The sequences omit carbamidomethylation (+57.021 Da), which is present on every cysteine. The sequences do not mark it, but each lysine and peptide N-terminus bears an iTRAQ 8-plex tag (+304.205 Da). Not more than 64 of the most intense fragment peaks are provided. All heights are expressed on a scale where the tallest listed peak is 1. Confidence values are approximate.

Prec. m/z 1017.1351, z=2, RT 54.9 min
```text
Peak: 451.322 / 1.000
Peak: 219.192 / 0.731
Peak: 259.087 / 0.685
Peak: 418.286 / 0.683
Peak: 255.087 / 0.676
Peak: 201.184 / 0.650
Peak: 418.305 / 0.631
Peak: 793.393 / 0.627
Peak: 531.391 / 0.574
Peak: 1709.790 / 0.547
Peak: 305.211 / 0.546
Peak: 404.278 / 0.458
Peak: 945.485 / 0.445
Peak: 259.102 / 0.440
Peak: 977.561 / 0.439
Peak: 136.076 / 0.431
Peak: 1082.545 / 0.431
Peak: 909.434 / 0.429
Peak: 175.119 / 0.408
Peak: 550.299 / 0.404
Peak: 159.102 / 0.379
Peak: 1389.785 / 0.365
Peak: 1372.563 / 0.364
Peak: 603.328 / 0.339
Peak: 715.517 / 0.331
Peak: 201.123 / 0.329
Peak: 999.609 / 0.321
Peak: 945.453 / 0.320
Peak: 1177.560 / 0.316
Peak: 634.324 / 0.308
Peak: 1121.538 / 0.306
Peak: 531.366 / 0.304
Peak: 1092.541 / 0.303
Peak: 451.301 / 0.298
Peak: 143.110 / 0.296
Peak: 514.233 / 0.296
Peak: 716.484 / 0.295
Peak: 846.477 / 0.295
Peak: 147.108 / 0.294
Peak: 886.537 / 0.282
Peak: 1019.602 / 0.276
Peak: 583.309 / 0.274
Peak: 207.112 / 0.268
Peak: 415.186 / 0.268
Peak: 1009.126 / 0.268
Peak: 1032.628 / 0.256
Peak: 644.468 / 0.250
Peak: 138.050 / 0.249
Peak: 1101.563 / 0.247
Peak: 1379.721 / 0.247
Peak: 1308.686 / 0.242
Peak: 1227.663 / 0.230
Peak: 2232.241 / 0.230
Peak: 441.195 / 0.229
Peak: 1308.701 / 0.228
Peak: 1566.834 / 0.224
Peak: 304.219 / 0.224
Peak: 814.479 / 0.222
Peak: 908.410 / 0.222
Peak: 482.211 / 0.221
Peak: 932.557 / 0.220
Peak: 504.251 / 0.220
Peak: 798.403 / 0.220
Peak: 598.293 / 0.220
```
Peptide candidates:
* LILAILDNQNLGK, probability 90%
Mods: only the fixed ones
Calculated mass: 2032.2506 Da
Intensity explained: 14%
Cleavages seen: 4 of 12
Protein: SS18 N-terminal domain-containing protein (Ahy_A03g015221, A0A445DZU3)
Residues: 34-46
Neutral mass: 2032.256 Da
Peaks accounted for:
```text
Peak: 451.322 / 1.000 y1
Peak: 219.192 / 0.731 ?
Peak: 259.087 / 0.685 ?
Peak: 418.286 / 0.683 ?
Peak: 255.087 / 0.676 ?
Peak: 201.184 / 0.650 ?
Peak: 418.305 / 0.631 ?
Peak: 793.393 / 0.627 ?
Peak: 531.391 / 0.574 b2
Peak: 1709.790 / 0.547 ?
Peak: 305.211 / 0.546 tag ion
Peak: 404.278 / 0.458 ?
Peak: 945.485 / 0.445 ?
Peak: 259.102 / 0.440 ?
Peak: 977.561 / 0.439 y6
Peak: 136.076 / 0.431 ?
Peak: 1082.545 / 0.431 ?
Peak: 909.434 / 0.429 ?
Peak: 175.119 / 0.408 ?
Peak: 550.299 / 0.404 ?
Peak: 159.102 / 0.379 ?
Peak: 1389.785 / 0.365 y10
Peak: 1372.563 / 0.364 ?
Peak: 603.328 / 0.339 ?
Peak: 715.517 / 0.331 ?
Peak: 201.123 / 0.329 ?
Peak: 999.609 / 0.321 ?
Peak: 945.453 / 0.320 ?
Peak: 1177.560 / 0.316 ?
Peak: 634.324 / 0.308 ?
Peak: 1121.538 / 0.306 ?
Peak: 531.366 / 0.304 ?
Peak: 1092.541 / 0.303 ?
Peak: 451.301 / 0.298 ?
Peak: 143.110 / 0.296 ?
Peak: 514.233 / 0.296 ?
Peak: 716.484 / 0.295 ?
Peak: 846.477 / 0.295 ?
Peak: 147.108 / 0.294 ?
Peak: 886.537 / 0.282 ?
Peak: 1019.602 / 0.276 ?
Peak: 583.309 / 0.274 ?
Peak: 207.112 / 0.268 ?
Peak: 415.186 / 0.268 ?
Peak: 1009.126 / 0.268 ?
Peak: 1032.628 / 0.256 ?
Peak: 644.468 / 0.250 b3
Peak: 138.050 / 0.249 ?
Peak: 1101.563 / 0.247 ?
Peak: 1379.721 / 0.247 ?
Peak: 1308.686 / 0.242 ?
Peak: 1227.663 / 0.230 ?
Peak: 2232.241 / 0.230 ?
Peak: 441.195 / 0.229 ?
Peak: 1308.701 / 0.228 ?
Peak: 1566.834 / 0.224 ?
Peak: 304.219 / 0.224 ?
Peak: 814.479 / 0.222 ?
Peak: 908.410 / 0.222 ?
Peak: 482.211 / 0.221 ?
Peak: 932.557 / 0.220 ?
Peak: 504.251 / 0.220 ?
Peak: 798.403 / 0.220 ?
Peak: 598.293 / 0.220 ?
```

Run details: Source species: Arachis hypogaea. The proteins underwent trypsin digestion. Which instrument? TripleTOF 5600.